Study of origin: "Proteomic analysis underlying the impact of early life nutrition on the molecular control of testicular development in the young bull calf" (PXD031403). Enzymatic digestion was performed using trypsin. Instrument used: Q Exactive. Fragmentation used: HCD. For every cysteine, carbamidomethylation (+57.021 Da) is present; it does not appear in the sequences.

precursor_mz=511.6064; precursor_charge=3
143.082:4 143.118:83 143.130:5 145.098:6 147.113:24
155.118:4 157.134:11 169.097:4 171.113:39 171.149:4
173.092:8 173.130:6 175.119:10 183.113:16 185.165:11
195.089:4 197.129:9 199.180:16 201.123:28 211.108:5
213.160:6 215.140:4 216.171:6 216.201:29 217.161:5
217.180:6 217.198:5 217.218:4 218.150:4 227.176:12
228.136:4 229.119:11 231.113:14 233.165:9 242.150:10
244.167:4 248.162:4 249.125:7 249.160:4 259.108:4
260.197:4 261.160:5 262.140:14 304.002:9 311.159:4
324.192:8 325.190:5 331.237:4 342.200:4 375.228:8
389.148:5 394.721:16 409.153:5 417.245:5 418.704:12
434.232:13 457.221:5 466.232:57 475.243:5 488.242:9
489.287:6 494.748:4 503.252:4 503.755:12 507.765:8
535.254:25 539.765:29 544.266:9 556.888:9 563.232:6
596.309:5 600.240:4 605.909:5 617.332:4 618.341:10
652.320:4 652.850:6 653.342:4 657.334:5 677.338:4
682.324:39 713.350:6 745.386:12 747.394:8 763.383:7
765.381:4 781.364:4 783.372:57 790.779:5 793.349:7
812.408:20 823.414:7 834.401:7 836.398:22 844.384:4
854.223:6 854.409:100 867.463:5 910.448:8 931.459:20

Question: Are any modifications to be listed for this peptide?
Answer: Yes (oxidation on M8).

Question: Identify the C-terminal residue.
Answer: It is lysine (K).

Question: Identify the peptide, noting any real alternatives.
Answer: EVLLFPAM[+15.9949]KPEDK - 0.99

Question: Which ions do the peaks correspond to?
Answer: 147.11 [y1] | 201.12 [a2] | 211.11 [b2-H2O] | 229.12 [b2] | 262.14 [y2] | 324.19 [b3-H2O] | 342.20 [b3] | 434.23 [y8-CH4SO++] | 457.22 [y8-H2O++] | 466.23 [y8++] | 488.24 [y4] | 507.77 [y9-CH4SO++] | 539.77 [y9++] | 596.31 [y10++] | 652.85 [y11++] | 834.40 [y7] | 867.46 [y8-CH4SO] | 931.46 [y8]

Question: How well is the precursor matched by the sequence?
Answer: Calculated m/z 511.6058 implies an error of +1.1 ppm.

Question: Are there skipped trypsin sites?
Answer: No missed cleavages.